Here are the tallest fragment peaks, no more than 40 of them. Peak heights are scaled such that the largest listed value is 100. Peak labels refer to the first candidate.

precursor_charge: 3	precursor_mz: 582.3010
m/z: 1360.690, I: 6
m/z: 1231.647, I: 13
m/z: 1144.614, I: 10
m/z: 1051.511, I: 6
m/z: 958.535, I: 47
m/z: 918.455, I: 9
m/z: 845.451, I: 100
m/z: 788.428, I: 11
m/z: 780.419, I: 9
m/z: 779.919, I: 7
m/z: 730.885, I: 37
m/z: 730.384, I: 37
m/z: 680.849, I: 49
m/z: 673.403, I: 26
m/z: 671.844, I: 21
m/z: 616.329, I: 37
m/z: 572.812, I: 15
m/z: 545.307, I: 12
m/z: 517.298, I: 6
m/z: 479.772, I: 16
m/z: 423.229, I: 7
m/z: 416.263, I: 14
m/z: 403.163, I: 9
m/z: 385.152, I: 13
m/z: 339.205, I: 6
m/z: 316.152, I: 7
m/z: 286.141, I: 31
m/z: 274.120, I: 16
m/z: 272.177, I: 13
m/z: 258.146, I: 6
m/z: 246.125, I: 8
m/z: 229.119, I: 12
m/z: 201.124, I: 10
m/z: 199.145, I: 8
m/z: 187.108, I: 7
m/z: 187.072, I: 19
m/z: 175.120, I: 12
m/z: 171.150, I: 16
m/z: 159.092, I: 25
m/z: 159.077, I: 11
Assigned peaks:
y1	175.120
y4	416.263
y5	545.307
y6	673.403
y7	788.428
y8	845.451
y8++	423.229
y9	958.535
y9++	479.772
y10	1144.614
y10++	572.812
y11	1231.647
y11++	616.329
y12	1360.690
y12++	680.849
y13++	730.384
y14++	779.919
b2	187.072
b3	286.141
y12-H2O++	671.844
a2	159.077
a3	258.146
internal VV-CO	171.150
internal VV	199.145
internal VE-CO	201.124
internal VE	229.119
internal SW-CO	246.125
internal SW	274.120
internal VES	316.152
internal ESW-H2O	385.152
internal ESW	403.163
W immonium	159.092
y13++ M+1	730.885
y14++ M+1	780.419
Peptide matches:
1) ADVVESWIGDKEGIAR (confidence 0.99)
Elemental formula: C76H121N21O26 | Monoisotopic mass: 1743.8792 Da | Matched intensity: 94% | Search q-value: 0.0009 | Observed mass: 1743.881 Da | Order not shown by the fragments: A1-D2, G13-A15

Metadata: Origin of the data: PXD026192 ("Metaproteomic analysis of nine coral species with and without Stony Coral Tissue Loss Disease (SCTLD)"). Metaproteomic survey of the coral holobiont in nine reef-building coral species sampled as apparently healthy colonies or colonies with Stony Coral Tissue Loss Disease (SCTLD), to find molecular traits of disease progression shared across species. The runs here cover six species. The sample: organism: Pseudodiploria clivosa; material: coral nubbin (tissue with skeleton). Proteolysis: trypsin. Data acquired on Orbitrap Fusion Lumos.